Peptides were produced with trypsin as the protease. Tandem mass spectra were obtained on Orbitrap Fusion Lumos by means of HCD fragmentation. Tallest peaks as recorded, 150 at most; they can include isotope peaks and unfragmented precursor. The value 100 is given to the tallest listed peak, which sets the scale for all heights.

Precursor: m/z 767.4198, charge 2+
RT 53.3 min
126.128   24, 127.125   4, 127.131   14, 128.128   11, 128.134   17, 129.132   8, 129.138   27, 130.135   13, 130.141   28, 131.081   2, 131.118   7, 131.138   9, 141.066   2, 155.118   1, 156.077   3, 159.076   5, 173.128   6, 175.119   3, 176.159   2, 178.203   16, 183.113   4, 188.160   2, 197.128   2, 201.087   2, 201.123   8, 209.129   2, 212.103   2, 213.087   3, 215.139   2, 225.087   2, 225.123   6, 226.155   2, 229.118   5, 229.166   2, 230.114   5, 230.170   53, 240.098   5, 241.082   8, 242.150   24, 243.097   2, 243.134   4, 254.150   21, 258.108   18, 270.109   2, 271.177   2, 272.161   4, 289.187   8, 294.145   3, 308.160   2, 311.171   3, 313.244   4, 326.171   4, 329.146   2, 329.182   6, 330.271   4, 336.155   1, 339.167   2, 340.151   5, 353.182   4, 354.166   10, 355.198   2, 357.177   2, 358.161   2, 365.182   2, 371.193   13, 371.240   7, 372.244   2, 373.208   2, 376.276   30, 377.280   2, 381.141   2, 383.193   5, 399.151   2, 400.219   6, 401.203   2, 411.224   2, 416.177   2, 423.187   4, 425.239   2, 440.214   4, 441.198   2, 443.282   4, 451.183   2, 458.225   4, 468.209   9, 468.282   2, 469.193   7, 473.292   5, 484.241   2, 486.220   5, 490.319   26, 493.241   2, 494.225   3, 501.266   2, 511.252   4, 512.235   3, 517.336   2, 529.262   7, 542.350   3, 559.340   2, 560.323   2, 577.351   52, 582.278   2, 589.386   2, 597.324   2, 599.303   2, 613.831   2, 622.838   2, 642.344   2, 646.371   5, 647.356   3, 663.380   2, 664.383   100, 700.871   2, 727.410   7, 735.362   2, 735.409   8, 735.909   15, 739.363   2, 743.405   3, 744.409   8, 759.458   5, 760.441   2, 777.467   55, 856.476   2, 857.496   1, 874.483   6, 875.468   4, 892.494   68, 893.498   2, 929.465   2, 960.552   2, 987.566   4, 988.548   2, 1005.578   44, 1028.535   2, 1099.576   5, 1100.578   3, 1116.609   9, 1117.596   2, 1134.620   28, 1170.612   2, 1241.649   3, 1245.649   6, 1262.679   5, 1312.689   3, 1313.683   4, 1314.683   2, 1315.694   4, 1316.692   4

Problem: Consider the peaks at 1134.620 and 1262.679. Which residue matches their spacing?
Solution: Spacing 128.059 -> glutamine (Q), residue mass 128.059.

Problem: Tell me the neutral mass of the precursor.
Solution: From (m/z − 1.00728) × 2 we get 1532.825 Da.

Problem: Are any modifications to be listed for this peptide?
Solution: Yes, it bears a TMT 6/10/11-plex tag on K12.

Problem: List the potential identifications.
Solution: ASLQELDLSSNK[+229.1629]
Assignment confidence: very high, 99%
Runners-up: nothing close

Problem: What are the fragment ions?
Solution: {"664.38": "y4", "892.49": "y6", "777.47": "y5", "230.17": "cleaved tag", "577.35": "y3", "1005.58": "y7", "376.28": "y1", "130.14": "reporter ion", "1134.62": "y8", "129.14": "reporter ion", "490.32": "y2", "242.15": "LQ internal", "126.13": "reporter ion", "254.15": "b3-H2O", "258.11": "QE internal", "128.13": "reporter ion", "127.13": "reporter ion", "130.14": "reporter ion", "371.19": "LQE internal", "128.13": "reporter ion", "131.14": "reporter ion", "1116.61": "y8-H2O", "201.12": "SL internal", "129.13": "reporter ion", "529.26": "b5", "173.13": "SL-CO internal", "329.18": "SLQ internal", "1245.65": "y9-NH3", "400.22": "b4", "874.48": "y6-H2O", "225.12": "EL-H2O internal", "229.12": "LD internal", "240.10": "QE-H2O internal", "646.37": "y4-H2O", "230.11": "QE-CO internal", "1262.68": "y9", "486.22": "QELD internal", "383.19": "b4-NH3", "473.29": "y2-NH3", "759.46": "y5-H2O", "159.08": "b2", "340.15": "ELD-H2O internal", "458.23": "SLQE internal", "987.57": "y7-H2O", "272.16": "b3", "511.25": "b5-H2O", "127.13": "reporter ion", "875.47": "y6-NH3", "183.11": "SL-H2O internal", "353.18": "LQE-H2O internal", "243.13": "EL internal", "647.36": "y4-NH3", "311.17": "SLQ-H2O internal", "512.24": "b5-NH3", "622.84": "y9-H2O^2", "141.07": "b2-H2O", "358.16": "ELD internal", "215.14": "EL-CO internal", "893.50": "y6 M+1", "760.44": "y5-NH3", "501.27": "a5", "1117.60": "y8-NH3", "559.34": "y3-H2O", "988.55": "y7-NH3", "560.32": "y3-NH3", "642.34": "b6", "739.36": "b7-H2O", "377.28": "y1 M+1"}

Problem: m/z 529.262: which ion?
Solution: The peak at m/z 529.262 comes from b5, that is, the first 5 residues (ASLQE), charge 1+.

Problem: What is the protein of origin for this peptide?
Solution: Ribonuclease inhibitor (Rnh1, Q91VI7), residues 222 to 233.

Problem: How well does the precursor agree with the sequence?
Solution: The mass error is +0.1 ppm, as the calculated m/z is 767.4197.